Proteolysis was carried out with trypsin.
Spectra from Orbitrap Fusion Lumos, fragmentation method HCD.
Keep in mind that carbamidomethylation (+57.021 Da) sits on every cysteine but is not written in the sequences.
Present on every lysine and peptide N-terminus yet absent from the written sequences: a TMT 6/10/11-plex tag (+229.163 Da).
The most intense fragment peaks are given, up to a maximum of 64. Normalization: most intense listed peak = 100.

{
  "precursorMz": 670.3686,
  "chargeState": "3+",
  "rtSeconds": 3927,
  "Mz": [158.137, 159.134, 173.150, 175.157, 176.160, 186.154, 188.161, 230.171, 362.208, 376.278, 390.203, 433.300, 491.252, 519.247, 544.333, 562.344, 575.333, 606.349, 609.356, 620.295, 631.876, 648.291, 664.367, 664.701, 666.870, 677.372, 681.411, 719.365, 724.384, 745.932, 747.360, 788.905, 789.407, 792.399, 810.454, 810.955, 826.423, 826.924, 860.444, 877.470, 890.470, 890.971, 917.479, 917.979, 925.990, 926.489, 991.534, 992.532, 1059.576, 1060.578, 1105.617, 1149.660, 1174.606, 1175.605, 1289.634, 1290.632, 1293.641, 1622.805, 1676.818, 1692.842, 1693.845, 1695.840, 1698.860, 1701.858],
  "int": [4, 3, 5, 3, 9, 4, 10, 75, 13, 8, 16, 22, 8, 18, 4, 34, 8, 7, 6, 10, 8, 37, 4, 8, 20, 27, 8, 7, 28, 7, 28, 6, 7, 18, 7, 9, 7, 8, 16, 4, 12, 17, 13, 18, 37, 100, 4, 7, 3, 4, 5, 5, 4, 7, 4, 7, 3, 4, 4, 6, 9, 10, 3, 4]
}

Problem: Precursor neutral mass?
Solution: 2008.084 Da, found by subtracting 1.00728 from the m/z and multiplying the difference by 3.

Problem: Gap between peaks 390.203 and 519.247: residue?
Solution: The spacing comes out at 129.044. That corresponds to glutamate (E), residue mass 129.043.

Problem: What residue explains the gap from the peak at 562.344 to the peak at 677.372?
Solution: Gap 115.028: aspartate (D), residue mass 115.027.

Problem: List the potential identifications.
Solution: CEEVIKDDEGK [99%]

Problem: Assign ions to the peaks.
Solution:
- y1, 376.278
- y2, 433.300
- y3, 562.344
- y4, 677.372
- y5, 792.399
- y6, 1149.660
- y6(2+), 575.333
- y7(2+), 631.876
- y8(2+), 681.411
- y9(2+), 745.932
- y10(2+), 810.454
- b1, 390.203
- b2, 519.247
- b3, 648.291
- b4, 747.360
- b5, 860.444
- b6(2+), 609.356
- b7(2+), 666.870
- b8(2+), 724.384
- b9(2+), 788.905
- y3-H2O, 544.333
- a1, 362.208
- a2, 491.252
- a3, 620.295
- a4, 719.365
- prec-H2O(3+), 664.367
- prec-NH3(3+), 664.701
- intact tag, 230.171
- b9(2+) isotope, 789.407
- y10(2+) isotope, 810.955

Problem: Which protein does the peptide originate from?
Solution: Glutamine--tRNA ligase (glnS, B8G0E0), residues 419 to 429.

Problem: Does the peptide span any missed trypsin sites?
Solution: Cleavage did not occur after K6; the total is 1.